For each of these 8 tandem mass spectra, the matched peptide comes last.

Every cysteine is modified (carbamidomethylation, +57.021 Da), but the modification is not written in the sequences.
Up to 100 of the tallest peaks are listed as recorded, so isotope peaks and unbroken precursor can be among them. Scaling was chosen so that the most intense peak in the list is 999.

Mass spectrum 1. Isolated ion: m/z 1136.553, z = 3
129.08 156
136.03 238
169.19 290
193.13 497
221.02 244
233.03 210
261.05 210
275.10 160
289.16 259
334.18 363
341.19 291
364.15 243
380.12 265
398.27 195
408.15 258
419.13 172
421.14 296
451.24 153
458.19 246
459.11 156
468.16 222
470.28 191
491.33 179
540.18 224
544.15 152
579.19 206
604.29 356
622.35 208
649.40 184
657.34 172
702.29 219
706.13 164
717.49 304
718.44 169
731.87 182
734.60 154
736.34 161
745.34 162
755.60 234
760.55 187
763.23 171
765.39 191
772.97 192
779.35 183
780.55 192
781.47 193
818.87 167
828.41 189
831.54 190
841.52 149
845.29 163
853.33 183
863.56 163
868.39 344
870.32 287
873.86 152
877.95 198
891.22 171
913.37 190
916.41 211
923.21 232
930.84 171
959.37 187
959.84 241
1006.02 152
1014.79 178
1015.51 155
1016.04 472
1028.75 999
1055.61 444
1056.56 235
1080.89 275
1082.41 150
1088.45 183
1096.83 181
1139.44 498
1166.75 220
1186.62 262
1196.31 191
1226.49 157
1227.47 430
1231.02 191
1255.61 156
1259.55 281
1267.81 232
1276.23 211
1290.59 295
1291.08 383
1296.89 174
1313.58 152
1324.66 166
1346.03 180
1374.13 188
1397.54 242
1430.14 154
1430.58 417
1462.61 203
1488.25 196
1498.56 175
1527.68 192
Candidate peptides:
* GYISPYFATDM(+15.99)ERM(+15.99)EASLEEPQILITDKK 0.90
Cleavages seen: 11 of 28
Peak identities:
129.08 → y(1)-H2O
136.03 → immonium Y
193.13 → a(2)
221.02 → b(2)
275.10 → y(2)
334.18 → b(3)
421.14 → b(4)
491.33 → y(4)
604.29 → y(5)
657.34 → y(11) 2+
717.49 → y(6)
718.44 → y(6) iso1
828.41 → b(7)
1055.61 → y(9)
1056.56 → y(9) iso1
1255.61 → y(21) 2+
1291.08 → y(22) 2+
1313.58 → y(11)
1346.03 → b(23) 2+

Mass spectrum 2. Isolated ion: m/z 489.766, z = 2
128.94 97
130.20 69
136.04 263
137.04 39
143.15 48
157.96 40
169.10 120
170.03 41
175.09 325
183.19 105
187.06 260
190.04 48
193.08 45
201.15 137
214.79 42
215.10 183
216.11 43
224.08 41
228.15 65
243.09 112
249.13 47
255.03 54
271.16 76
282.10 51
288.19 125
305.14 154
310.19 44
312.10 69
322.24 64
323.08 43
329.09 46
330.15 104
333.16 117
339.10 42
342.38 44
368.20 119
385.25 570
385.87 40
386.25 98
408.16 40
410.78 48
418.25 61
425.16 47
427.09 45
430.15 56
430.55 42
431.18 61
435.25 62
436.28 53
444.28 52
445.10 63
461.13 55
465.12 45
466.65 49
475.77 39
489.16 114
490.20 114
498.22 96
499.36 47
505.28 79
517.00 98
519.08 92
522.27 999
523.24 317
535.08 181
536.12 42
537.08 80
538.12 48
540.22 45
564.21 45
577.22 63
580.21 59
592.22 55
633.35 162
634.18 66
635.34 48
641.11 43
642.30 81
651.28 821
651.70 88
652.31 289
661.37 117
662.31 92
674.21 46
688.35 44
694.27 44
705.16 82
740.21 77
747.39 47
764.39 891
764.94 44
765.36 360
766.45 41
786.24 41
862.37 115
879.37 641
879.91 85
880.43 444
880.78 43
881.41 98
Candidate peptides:
* VDIESLFR 0.99
Cleavages seen: 7 of 7
Peak identities:
175.09 → y(1)
187.06 → a(2)
215.10 → b(2)
305.14 → y(2)-NH3
310.19 → b(3)-H2O
322.24 → y(2)
418.25 → y(3)-NH3
435.25 → y(3)
505.28 → y(4)-NH3
522.27 → y(4)
523.24 → y(4) iso1
633.35 → y(5)-H2O
634.18 → y(5)-H2O iso1
651.28 → y(5)
747.39 → y(6)-NH3
764.39 → y(6)
862.37 → y(7)-NH3
879.37 → y(7)

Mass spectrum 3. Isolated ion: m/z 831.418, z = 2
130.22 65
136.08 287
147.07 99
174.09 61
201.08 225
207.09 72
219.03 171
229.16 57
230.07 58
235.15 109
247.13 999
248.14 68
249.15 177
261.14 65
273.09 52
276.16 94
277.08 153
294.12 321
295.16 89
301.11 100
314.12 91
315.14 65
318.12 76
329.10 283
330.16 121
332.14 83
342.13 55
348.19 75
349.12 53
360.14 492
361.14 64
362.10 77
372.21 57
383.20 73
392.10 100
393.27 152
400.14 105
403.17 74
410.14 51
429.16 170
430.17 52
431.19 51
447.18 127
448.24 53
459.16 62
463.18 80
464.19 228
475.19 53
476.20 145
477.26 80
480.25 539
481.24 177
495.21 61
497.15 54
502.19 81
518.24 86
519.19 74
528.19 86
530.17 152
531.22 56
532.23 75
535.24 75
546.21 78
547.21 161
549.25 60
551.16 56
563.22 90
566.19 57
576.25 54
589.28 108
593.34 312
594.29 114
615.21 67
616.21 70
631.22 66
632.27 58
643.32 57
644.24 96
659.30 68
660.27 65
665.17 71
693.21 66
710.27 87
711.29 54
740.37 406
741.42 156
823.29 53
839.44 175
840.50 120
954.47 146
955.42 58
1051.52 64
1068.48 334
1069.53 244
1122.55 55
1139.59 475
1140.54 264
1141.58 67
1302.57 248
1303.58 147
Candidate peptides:
* MDIYANDVFISVFK 0.99
Cleavages seen: 12 of 13
Peak identities:
136.08 → immonium Y
147.07 → y(1)
219.03 → a(2)
229.16 → b(2)-H2O
247.13 → b(2)
276.16 → y(2)-H2O
277.08 → y(2)-NH3
294.12 → y(2)
332.14 → a(3)
342.13 → b(3)-H2O
360.14 → b(3)
361.14 → b(3) iso1
393.27 → y(3)
463.18 → y(4)-NH3
480.25 → y(4)
481.24 → y(4) iso1
495.21 → a(4)
566.19 → a(5)
576.25 → b(5)-H2O
593.34 → y(5)
740.37 → y(6)
741.42 → y(6) iso1
823.29 → b(7)
839.44 → y(7)
840.50 → y(7) iso1
954.47 → y(8)
955.42 → y(8) iso1
1068.48 → y(9)
1122.55 → y(10)-NH3
1139.59 → y(10)
1140.54 → y(10) iso1
1302.57 → y(11)
1303.58 → y(11) iso1

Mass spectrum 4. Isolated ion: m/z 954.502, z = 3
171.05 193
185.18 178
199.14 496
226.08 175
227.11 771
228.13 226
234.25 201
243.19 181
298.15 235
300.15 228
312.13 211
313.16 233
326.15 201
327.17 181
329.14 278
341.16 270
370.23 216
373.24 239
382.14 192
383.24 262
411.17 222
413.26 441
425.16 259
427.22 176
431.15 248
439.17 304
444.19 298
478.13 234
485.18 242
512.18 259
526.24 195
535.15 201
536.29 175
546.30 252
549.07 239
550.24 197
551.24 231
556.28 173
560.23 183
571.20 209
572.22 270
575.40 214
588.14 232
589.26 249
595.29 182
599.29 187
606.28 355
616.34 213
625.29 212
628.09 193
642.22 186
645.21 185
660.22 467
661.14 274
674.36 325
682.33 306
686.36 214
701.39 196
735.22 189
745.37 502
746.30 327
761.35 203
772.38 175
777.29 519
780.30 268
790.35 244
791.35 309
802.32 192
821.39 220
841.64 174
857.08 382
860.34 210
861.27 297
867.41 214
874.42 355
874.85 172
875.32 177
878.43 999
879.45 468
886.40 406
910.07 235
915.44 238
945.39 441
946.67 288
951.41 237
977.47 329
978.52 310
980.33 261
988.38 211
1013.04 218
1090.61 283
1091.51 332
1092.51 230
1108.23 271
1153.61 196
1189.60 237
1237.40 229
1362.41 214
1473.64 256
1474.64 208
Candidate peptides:
* QDFSQAISEINQPTLVLVGSQASTISK 0.90
Cleavages seen: 11 of 26
Peak identities:
226.08 → b(2)-H2O
234.25 → y(2)
411.17 → y(8) 2+
478.13 → b(4)
535.15 → y(5)
589.26 → y(6)-NH3 or b(5)-NH3
595.29 → y(12) 2+
606.28 → y(6)
660.22 → b(6)-NH3
772.38 → b(7)-H2O
780.30 → b(14) 2+
790.35 → b(7)
821.39 → y(8)
860.34 → b(8)-NH3 or y(9)-H2O
878.43 → y(9)
879.45 → y(9) iso1
886.40 → b(16) 2+
977.47 → y(10)
988.38 → b(9)-H2O
1090.61 → y(11)
1091.51 → a(10)
1189.60 → y(12)

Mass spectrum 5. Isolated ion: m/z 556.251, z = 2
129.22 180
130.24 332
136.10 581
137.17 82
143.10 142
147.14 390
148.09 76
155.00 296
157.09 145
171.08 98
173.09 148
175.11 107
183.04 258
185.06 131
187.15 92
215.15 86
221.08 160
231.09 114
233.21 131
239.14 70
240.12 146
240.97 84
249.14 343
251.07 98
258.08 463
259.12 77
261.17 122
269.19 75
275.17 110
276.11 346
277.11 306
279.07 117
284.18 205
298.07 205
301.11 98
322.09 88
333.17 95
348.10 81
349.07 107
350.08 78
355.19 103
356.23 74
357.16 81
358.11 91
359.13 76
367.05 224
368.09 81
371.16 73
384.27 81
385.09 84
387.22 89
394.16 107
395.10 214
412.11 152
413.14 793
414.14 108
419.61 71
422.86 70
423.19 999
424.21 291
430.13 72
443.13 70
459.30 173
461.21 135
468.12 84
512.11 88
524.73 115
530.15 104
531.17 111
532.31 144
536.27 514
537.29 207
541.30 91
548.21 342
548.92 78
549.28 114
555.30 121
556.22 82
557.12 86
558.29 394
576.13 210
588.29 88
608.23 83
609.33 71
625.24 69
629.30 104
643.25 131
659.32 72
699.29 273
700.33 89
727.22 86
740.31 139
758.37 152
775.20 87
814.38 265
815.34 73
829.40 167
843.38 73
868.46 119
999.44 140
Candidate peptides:
* (-17.03)-QADDYIFEK 0.99
Cleavages seen: 7 of 8
Peak identities:
136.10 → immonium Y
147.14 → y(1)
155.00 → a(2)
183.04 → b(2)
258.08 → y(2)-H2O
276.11 → y(2)
298.07 → b(3)
395.10 → b(4)-H2O
413.14 → b(4)
414.14 → b(4) iso1
423.19 → y(3)
424.21 → y(3) iso1
536.27 → y(4)
537.29 → y(4) iso1
576.13 → b(5)
699.29 → y(5)
700.33 → y(5) iso1
814.38 → y(6)
815.34 → y(6) iso1

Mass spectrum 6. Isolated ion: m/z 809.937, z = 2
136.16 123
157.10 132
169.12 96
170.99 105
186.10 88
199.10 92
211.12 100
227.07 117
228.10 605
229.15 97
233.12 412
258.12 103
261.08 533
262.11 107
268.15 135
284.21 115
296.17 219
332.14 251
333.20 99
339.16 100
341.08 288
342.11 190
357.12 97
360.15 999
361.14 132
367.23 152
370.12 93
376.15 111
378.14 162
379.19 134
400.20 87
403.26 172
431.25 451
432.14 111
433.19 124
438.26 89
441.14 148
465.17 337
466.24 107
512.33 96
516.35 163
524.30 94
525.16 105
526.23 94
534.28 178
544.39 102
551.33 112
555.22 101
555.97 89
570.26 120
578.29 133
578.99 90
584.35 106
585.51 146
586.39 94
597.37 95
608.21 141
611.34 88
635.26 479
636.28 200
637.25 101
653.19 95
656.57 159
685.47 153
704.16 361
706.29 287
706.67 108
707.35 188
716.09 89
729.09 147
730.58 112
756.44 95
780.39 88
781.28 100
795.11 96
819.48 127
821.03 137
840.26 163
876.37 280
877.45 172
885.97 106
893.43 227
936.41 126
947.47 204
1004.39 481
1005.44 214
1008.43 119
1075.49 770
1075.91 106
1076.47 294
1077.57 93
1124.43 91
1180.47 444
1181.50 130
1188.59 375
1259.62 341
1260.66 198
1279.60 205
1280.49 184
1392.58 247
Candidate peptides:
* M(+15.99)LVAIAGAGLAGLSCAK 0.99
Cleavages seen: 13 of 16
Peak identities:
233.12 → a(2)
261.08 → b(2)
332.14 → a(3)
360.15 → b(3)
378.14 → y(3)
403.26 → a(4)
431.25 → b(4)
432.14 → b(4) iso1
465.17 → y(4)
466.24 → y(4) iso1
516.35 → a(5)
544.39 → b(5)
578.29 → y(5)
597.37 → b(6)-H2O
635.26 → y(6)
636.28 → y(6) iso1
706.29 → y(7)
819.48 → y(8)
876.37 → y(9)
877.45 → y(9) iso1
947.47 → y(10)
1004.39 → y(11)
1005.44 → y(11) iso1
1075.49 → y(12)
1188.59 → y(13)
1259.62 → y(14)
1260.66 → y(14) iso1

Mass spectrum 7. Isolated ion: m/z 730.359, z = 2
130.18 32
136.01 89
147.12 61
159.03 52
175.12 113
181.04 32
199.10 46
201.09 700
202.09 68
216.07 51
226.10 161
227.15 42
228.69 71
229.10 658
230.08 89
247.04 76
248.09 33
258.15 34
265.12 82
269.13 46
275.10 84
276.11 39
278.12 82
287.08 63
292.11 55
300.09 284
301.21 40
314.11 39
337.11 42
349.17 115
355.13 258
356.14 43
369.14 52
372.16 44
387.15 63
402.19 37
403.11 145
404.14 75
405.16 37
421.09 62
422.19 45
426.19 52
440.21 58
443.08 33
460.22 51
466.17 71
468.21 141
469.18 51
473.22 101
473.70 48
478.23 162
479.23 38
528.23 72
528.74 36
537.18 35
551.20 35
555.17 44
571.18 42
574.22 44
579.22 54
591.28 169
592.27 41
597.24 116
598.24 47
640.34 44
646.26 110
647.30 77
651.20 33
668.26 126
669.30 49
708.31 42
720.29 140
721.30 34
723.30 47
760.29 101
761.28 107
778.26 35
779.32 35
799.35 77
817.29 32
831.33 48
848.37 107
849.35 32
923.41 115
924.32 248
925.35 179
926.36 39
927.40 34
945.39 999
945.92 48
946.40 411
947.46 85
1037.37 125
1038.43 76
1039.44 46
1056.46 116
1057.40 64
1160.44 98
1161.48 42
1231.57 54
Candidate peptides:
* DLASQPQEIEAMK 0.99
Cleavages seen: 11 of 12
Peak identities:
147.12 → y(1)
201.09 → a(2)
229.10 → b(2)
278.12 → y(2)
300.09 → b(3)
349.17 → y(3)
369.14 → b(4)-H2O
387.15 → b(4)
460.22 → y(4)-H2O
473.22 → y(8) 2+
478.23 → y(4)
479.23 → y(4) iso1
537.18 → y(9) 2+
574.22 → y(5)-NH3
591.28 → y(5)
592.27 → y(5) iso1
720.29 → y(6)
723.30 → b(7)-NH3
831.33 → y(7)-NH3
848.37 → y(7)
849.35 → y(7) iso1
945.39 → y(8)
1056.46 → y(9)-NH3
1057.40 → y(9)-NH3 iso1
1160.44 → y(10)
1161.48 → y(10) iso1
1231.57 → y(11)

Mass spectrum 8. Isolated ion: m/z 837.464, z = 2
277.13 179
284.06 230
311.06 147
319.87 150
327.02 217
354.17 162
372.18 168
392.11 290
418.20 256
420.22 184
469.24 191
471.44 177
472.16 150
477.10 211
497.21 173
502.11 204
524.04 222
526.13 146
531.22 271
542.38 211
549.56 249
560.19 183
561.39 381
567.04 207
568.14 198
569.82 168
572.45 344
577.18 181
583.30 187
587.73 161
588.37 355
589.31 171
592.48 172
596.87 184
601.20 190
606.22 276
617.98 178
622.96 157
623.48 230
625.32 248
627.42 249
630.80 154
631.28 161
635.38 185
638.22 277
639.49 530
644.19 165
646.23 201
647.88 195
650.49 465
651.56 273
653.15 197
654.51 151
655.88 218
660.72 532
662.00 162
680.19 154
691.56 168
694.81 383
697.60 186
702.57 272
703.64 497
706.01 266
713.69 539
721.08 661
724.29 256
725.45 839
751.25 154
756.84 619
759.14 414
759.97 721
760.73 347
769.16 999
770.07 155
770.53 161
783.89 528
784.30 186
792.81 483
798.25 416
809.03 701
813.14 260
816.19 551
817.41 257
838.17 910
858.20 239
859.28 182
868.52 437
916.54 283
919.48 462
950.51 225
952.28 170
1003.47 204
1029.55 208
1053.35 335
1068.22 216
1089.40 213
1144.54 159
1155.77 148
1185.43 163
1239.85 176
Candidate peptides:
* KYGAPQIVNDGITVAK 0.90
Cleavages seen: 7 of 15
Peak identities:
418.20 → y(4)
420.22 → b(4)
531.22 → y(5)
572.45 → b(11) 2+
588.37 → y(6)
589.31 → y(6) iso1
627.42 → b(6)-H2O
703.64 → y(7)
916.54 → y(9)
1029.55 → y(10)

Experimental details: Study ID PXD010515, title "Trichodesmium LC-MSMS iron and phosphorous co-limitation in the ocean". The biological source of the sample is Trichodesmium erythraeum IMS101. Sample conditions: strain: IMS101. Digestion enzyme: trypsin. The instrument in this experiment was Orbitrap Fusion. MS2 resolution: low (0.5 m/z tolerance).